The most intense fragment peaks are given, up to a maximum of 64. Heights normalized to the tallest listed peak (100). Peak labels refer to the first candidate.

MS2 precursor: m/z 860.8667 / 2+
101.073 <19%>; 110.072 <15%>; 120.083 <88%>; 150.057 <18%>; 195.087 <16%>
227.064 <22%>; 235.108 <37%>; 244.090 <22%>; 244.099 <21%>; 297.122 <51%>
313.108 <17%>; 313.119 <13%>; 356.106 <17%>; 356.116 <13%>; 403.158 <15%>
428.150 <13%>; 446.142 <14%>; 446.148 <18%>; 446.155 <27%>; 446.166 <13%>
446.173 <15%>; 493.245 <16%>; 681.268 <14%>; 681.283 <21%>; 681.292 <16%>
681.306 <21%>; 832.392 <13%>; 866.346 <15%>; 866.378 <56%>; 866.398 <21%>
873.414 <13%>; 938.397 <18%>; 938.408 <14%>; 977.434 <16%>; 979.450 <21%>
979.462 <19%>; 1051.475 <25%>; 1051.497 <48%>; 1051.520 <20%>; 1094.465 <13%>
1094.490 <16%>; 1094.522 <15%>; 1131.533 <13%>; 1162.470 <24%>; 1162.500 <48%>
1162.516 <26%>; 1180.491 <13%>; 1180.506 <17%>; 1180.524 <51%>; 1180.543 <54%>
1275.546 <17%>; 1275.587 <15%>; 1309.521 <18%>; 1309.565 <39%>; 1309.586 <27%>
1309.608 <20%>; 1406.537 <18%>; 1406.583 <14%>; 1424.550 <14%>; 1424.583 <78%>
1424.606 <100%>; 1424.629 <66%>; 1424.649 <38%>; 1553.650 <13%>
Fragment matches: 150.057 is y1, 297.122 is y2, 977.434 is y8, 1162.470 is y10, 1275.587 is y11, 446.155 is b4, 938.397 is b9, 1051.475 is b10, 1180.524 is b11, 1309.565 is b12, 1424.583 is b13, 313.119 is b3-H2O, 428.150 is b4-H2O, 1162.516 is b11-H2O, 1406.583 is b13-H2O, 1553.650 is b14-H2O, 101.073 is imm(Q), 110.072 is imm(H), 120.083 is imm(F)
First choice: DSQDLGQHGLEEDFM [confident, 98%]
Modifications: none
Precursor mass error: +8.3 ppm
Explained intensity: 34%
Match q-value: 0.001
Taxon: Homo sapiens
Neutral mass: 1719.719 Da
Stretches of unproven order: D1-D4, G6-Q7, H8-G9

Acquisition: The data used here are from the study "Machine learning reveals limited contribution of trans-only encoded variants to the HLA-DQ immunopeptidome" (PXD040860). The sample analysed here came from Homo sapiens. Sample conditions: run type: fraction series; strain: IHW09023; material: HLA-homozygous B lymphoblastoid cells; medium: RPMI with 15% fetal bovine serum and sodium pyruvate; extract: HLA-DQ-bound peptides (SPVL3 antibody affinity eluate); fraction: RP-HPLC fraction 22. Protease digestion: not performed. Data were collected on TripleTOF 5600.